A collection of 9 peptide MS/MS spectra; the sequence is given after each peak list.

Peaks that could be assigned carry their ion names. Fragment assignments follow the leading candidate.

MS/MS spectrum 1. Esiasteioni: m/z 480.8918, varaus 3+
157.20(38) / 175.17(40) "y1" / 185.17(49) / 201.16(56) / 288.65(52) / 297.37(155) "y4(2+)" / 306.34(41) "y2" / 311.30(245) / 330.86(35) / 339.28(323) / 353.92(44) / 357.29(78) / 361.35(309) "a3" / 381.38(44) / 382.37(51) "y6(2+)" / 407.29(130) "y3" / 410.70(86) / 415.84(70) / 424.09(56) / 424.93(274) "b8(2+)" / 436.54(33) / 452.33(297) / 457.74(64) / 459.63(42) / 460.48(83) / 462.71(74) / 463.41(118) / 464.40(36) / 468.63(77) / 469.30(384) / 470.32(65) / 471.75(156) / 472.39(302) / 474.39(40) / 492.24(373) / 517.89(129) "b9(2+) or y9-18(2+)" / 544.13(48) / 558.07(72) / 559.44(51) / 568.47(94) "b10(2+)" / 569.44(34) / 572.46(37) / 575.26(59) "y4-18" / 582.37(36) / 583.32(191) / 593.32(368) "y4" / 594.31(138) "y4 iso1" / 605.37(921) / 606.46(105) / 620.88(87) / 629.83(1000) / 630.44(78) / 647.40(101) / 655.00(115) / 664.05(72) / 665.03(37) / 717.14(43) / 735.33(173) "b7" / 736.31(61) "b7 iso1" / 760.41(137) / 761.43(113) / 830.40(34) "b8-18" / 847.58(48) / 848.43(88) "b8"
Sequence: QMESTTGIWTMR
P(correct): 99%
Next best: none close

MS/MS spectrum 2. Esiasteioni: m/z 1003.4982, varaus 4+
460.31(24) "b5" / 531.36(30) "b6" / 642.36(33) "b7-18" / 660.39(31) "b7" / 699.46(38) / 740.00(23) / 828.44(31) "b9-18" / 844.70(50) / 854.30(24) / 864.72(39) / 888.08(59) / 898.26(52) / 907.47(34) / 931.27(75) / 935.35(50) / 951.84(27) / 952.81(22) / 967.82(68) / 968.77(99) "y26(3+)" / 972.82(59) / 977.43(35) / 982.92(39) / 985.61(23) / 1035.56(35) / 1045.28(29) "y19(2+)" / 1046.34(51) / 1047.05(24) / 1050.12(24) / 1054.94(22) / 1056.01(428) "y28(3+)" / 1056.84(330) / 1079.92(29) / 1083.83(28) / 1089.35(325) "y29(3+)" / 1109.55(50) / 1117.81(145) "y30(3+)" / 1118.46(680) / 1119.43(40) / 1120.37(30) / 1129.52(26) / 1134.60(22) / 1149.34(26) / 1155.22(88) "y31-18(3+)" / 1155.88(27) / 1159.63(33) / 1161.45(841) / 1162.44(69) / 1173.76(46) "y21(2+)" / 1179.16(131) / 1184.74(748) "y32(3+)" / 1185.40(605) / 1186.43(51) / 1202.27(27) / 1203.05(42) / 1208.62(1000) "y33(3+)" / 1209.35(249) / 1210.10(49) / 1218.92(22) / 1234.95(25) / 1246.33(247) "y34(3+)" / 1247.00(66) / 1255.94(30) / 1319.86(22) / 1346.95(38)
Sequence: SGMLAAESVFDLVTDEEKVSQSPTAGLEPVKYEENLK
P(correct): 90%
Next best: none close

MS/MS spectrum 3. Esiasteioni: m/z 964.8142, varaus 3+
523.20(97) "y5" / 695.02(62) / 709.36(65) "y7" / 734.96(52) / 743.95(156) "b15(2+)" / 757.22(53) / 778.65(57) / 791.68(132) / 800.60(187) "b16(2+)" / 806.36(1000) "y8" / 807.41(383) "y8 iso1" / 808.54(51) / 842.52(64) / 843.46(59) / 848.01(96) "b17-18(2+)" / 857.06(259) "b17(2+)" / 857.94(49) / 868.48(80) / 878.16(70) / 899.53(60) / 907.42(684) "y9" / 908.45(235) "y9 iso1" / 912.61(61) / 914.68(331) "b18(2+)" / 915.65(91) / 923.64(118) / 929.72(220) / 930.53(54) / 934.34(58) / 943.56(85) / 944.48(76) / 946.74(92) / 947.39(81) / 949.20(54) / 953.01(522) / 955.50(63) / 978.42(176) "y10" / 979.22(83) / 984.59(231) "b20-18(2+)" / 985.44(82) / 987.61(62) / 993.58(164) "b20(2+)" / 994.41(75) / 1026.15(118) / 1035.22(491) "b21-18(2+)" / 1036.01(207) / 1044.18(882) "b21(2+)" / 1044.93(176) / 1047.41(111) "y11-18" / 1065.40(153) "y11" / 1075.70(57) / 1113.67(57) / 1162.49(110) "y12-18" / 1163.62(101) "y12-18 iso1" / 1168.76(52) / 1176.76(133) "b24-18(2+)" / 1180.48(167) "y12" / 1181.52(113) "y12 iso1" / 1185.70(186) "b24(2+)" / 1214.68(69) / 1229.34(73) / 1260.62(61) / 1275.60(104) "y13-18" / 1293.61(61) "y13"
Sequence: ANSPESSDKPFVAGVLLDSATPSVSSSSR
P(correct): 90%
Next best: none close

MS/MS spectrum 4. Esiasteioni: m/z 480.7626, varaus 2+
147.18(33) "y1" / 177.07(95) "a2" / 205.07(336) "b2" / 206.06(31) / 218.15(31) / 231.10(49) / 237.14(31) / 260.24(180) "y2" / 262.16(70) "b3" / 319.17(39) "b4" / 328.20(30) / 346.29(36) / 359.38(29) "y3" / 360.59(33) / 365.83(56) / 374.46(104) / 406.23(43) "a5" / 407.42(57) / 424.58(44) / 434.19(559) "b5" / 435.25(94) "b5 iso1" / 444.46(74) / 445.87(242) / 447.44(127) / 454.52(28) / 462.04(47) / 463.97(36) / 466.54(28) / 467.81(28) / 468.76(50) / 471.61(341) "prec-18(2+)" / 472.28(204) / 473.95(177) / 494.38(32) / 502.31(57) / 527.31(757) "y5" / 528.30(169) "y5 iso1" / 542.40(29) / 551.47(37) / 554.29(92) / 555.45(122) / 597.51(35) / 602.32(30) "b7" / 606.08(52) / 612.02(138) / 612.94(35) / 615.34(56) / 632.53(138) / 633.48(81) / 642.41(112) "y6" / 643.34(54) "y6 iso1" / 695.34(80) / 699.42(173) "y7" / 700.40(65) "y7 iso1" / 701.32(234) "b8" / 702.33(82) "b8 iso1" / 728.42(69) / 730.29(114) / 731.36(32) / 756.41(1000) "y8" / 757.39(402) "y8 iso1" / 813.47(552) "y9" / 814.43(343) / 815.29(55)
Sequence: FGGGDPAVLK
P(correct): 99%
Next best: none close

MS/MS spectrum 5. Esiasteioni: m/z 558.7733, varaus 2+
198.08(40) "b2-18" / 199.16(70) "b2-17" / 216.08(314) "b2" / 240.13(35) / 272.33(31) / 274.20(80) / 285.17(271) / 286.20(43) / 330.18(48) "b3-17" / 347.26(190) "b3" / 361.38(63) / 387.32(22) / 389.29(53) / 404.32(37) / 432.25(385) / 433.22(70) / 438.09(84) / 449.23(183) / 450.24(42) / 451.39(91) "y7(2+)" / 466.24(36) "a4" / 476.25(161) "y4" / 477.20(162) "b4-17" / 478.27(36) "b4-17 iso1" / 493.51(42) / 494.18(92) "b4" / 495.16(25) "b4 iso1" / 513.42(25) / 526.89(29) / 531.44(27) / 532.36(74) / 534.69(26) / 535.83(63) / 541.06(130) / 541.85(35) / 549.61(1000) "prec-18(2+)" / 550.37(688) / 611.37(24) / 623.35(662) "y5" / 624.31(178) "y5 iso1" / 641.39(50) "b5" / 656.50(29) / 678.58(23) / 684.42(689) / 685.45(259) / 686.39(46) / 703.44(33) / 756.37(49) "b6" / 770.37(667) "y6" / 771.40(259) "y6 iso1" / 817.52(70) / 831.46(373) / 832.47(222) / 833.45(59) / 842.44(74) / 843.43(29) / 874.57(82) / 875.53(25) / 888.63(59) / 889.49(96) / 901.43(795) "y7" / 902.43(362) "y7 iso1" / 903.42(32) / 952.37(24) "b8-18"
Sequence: TNMFFDTIK
P(correct): 99%
Next best: none close

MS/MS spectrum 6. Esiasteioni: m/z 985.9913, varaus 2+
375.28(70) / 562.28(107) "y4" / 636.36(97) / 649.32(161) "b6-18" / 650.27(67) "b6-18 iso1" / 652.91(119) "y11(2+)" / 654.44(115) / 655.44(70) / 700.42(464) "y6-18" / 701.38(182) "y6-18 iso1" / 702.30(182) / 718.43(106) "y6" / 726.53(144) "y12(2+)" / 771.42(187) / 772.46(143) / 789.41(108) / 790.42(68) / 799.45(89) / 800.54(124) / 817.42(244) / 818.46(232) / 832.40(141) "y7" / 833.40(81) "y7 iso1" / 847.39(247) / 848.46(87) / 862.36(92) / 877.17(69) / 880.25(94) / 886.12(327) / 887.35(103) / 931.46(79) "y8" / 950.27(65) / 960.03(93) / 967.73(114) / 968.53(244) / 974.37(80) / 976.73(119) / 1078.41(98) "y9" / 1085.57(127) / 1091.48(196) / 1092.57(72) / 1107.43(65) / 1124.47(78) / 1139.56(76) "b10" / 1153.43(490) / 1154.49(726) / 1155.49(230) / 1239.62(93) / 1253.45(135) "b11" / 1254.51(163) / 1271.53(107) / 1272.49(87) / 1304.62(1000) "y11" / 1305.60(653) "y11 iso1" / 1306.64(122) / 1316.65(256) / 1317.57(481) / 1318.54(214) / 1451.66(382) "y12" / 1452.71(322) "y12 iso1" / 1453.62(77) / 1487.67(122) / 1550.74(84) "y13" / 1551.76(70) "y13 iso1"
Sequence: YGSIVFPEFVNGVNC[Carbamidomethyl]LR
P(correct): 99%
Next best: none close

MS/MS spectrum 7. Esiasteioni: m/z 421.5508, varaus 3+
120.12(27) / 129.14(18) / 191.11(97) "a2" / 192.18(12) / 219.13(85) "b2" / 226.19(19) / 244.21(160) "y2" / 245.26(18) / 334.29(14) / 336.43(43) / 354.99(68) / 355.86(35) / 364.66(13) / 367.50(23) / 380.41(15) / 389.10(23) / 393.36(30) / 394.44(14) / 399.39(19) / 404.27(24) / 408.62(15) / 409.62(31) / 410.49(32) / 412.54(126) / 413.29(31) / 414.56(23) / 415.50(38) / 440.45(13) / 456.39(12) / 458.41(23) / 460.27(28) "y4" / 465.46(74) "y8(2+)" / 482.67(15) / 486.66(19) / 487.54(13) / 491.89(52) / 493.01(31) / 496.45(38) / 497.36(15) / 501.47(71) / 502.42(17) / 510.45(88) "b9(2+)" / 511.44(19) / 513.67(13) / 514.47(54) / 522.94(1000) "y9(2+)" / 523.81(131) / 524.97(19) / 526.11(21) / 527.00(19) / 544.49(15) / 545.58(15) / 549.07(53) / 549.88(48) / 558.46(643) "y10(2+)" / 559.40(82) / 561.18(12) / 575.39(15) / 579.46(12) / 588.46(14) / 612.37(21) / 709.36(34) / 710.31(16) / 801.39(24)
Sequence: FADNINKSEPK
P(correct): 99%
Next best: none close

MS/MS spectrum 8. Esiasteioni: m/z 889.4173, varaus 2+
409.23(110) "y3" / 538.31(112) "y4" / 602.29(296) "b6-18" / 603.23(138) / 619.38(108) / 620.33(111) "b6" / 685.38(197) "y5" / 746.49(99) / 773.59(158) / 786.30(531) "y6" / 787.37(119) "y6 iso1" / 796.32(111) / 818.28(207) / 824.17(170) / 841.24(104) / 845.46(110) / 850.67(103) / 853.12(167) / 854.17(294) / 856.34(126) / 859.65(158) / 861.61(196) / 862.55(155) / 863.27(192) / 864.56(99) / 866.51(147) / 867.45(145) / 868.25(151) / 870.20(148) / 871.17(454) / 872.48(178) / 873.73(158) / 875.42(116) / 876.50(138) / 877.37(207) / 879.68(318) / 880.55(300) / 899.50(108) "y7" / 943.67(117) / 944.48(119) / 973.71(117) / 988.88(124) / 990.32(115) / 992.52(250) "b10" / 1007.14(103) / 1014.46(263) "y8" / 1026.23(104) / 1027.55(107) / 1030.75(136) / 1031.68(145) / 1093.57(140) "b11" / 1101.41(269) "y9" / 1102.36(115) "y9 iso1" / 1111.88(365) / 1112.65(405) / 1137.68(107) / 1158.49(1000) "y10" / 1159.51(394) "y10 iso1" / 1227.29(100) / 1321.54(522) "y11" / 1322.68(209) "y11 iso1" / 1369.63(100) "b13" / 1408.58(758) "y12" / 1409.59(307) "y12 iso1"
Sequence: AANISYGSDITFEDFK
P(correct): 99%
Next best: none close

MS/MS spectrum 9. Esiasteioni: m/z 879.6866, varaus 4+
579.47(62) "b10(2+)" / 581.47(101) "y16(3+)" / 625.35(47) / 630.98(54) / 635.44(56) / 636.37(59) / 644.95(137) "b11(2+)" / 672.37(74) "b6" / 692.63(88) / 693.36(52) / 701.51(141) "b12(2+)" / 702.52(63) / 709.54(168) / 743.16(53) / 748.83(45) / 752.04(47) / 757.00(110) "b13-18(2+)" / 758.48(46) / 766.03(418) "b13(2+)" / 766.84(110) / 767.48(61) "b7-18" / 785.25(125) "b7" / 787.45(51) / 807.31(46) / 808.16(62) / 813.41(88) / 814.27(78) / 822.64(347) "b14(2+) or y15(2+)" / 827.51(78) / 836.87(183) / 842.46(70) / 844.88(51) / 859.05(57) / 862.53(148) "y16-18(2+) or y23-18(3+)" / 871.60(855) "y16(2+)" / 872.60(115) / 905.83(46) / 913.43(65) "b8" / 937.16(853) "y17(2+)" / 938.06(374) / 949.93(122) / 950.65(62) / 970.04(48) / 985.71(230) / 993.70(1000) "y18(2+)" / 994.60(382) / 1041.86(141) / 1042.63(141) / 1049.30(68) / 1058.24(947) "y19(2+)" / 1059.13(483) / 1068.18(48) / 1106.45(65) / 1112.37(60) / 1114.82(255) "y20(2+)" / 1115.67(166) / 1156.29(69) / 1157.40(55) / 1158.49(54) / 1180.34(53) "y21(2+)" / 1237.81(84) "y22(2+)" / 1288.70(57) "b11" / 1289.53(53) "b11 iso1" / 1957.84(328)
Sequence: SREDALLQEDMLEIMPAVEEANAISQELDKK
P(correct): 90%
Next best: none close

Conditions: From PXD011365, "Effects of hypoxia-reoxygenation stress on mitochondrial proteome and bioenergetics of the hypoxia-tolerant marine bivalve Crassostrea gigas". Organism(s): Magallana gigas. The protease here was trypsin. Fragment tolerance: 0.5 m/z.